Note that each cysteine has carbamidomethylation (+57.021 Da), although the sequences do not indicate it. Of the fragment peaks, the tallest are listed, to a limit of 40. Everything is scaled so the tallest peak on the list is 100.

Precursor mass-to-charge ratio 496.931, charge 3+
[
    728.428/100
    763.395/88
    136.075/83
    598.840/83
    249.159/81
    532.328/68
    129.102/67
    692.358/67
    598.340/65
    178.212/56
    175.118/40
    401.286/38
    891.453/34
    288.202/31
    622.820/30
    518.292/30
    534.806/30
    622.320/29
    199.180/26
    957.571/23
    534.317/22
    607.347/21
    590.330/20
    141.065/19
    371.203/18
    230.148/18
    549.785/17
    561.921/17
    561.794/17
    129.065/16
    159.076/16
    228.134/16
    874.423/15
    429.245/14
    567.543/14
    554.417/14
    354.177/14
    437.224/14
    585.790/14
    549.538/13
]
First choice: AGVQK(+114.04)QACMLIR, 0.99
Calculated monoisotopic mass: 1487.7701 Da
Intensity explained: 32%
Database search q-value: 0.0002
From protein: Armadillo repeat-containing protein 6 (ARMC6, Q6NXE6)
Position in protein: 428-439
Taxon: Homo sapiens
Observed mass: 1487.771 Da
Peak labels: b2 at 129.07, y1 at 175.12, b3 at 228.13, y2 at 288.20, y3 at 401.29, y4 at 532.33, y9-NH3^2 at 622.82, y5 at 692.36, y6 at 763.40, y7-NH3 at 874.42, y7 at 891.45

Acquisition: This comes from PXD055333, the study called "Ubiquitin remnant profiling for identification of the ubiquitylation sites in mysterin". The sample was taken from Homo sapiens. Experimental condition: strain: HEK293T; material: cells; genotype: mysterin ATPase mutant (K2426A/K2775A) overexpression; extract: K-ε-GG ubiquitin remnant peptide enrichment. Enzymatic digestion was performed using trypsin. For these measurements the instrument was Orbitrap Fusion Lumos and fragmentation was done by HCD.